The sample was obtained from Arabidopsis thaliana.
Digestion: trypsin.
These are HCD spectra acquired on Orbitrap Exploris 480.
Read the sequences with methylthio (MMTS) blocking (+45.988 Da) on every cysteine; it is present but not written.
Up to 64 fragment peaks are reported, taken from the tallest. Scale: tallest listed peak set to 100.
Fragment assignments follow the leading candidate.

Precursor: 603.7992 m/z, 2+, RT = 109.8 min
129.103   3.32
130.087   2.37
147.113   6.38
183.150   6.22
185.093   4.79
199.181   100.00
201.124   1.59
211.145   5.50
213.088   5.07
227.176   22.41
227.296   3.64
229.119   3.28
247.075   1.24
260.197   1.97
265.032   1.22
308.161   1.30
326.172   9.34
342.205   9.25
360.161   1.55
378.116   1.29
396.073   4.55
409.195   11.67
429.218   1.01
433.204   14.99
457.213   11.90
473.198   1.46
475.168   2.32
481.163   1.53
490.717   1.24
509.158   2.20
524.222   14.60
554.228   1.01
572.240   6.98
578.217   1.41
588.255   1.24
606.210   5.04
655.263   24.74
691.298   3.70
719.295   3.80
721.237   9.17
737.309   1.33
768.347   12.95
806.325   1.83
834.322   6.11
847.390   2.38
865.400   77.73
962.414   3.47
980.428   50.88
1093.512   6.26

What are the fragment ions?
  147.113 y1
  260.197 y2
  409.195 y3
  524.222 y4
  655.263 y5
  768.347 y6
  865.400 y7
  433.204 y7^2
  980.428 y8
  490.717 y8^2
  1093.512 y9
  227.176 b2
  342.205 b3
  129.103 y1-18
  130.087 y1-17
  847.390 y7-18
  962.414 y8-18
  199.181 a2
  183.150 PL-28 internal
  185.093 DP-28 internal
  201.124 ID-28 internal
  211.145 PL internal
  213.088 DP internal
  229.119 ID internal
  247.075 MD internal
  265.032 DC internal
  326.172 IDP internal
  360.161 LMD internal
  378.116 DCL internal
  396.073 MDC internal
  457.213 DPLM internal
  509.158 LMDC internal
  606.210 PLMDC internal
  719.295 PLMDCL internal

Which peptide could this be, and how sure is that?
LIDPLMDCLK
Est. probability: 99%
Also possible: none found

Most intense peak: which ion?
What appears at m/z 199.181 is a2, namely the first 2 residues (LI), charge 1+, minus CO.